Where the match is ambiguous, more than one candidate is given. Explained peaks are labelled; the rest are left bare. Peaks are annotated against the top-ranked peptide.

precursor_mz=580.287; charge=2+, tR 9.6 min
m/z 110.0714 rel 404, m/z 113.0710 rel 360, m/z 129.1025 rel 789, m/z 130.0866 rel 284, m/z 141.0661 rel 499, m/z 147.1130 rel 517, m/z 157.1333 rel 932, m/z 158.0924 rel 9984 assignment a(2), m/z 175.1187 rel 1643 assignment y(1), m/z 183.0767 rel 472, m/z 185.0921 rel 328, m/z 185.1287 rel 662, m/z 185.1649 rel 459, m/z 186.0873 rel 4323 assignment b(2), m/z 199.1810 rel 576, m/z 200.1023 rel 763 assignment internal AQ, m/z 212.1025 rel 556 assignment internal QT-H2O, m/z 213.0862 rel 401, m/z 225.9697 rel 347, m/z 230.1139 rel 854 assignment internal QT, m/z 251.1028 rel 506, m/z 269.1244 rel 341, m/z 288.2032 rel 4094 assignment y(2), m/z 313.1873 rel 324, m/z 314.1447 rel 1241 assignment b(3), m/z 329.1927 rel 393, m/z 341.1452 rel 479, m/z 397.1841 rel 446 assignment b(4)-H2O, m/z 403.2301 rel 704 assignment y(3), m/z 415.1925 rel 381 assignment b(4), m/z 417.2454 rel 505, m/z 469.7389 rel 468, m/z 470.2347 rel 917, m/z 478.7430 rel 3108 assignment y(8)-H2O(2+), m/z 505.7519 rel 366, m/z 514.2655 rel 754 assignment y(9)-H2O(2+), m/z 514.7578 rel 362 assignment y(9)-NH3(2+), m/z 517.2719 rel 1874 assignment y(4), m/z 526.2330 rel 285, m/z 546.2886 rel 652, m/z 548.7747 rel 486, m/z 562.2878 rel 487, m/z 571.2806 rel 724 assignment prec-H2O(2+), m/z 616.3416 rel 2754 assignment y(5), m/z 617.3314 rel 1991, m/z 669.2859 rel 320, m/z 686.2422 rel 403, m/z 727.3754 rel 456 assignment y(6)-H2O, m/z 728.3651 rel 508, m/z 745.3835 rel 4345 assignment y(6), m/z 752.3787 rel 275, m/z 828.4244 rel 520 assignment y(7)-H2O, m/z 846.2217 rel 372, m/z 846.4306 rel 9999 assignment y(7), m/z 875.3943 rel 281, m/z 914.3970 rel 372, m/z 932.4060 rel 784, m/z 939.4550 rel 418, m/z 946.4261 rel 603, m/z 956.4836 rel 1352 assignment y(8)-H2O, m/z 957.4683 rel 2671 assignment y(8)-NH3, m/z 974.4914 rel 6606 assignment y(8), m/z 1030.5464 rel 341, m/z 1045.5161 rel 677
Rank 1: (+57.02)-GAQTEVNDLR
Reliability: 70%

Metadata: The sample comes from Scophthalmus maximus. The digestion used trypsin. Instrument: Q Exactive HF; fragmentation: HCD.